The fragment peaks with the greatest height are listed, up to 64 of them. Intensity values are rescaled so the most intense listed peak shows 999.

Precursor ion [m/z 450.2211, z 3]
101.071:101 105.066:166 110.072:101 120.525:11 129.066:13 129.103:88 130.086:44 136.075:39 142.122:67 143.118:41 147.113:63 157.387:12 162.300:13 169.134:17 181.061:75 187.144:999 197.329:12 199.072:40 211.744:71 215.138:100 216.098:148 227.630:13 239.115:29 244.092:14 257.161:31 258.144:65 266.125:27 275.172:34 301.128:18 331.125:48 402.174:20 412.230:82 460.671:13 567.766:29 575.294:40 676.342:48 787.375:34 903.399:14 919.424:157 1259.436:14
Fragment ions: y1+ 147.113 | y2+ 275.172 | y3+ 412.230 | y4+ 575.294 | y5+ 676.342 | y7+ 919.424 | y9++ 567.766 | b2+ 215.138 | y1-H2O+ 129.103 | y1-NH3+ 130.086 | y2-H2O+ 257.161 | y2-NH3+ 258.144 | y6-NH3+ 787.375 | a2+ 187.144 | internal SQ 216.098 | internal QD 244.092 | internal HQ 266.125 | internal YH 301.128 | internal SQD 331.125 | internal TYH 402.174 | Imm-Q 101.071 | Imm-H 110.072 | Imm-Y 136.075
Peptide call: TISQDQTYHQK - 99%
Modified residues: none
Elemental formula: C57H89N17O21
Calculated mass: 1347.6419 Da
Precursor mass error: -0.3 ppm
Species: Bacillus subtilis
Measured neutral mass: 1347.641 Da
Order not fixed by the main ion series: T1-I2, S3-Q4, D5-Q6

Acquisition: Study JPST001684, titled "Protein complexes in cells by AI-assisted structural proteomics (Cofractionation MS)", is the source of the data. The analysed material came from Bacillus subtilis subsp. subtilis str. 168. The sample: strain: 168. For digestion, trypsin was used. Instrument for these spectra: Q Exactive.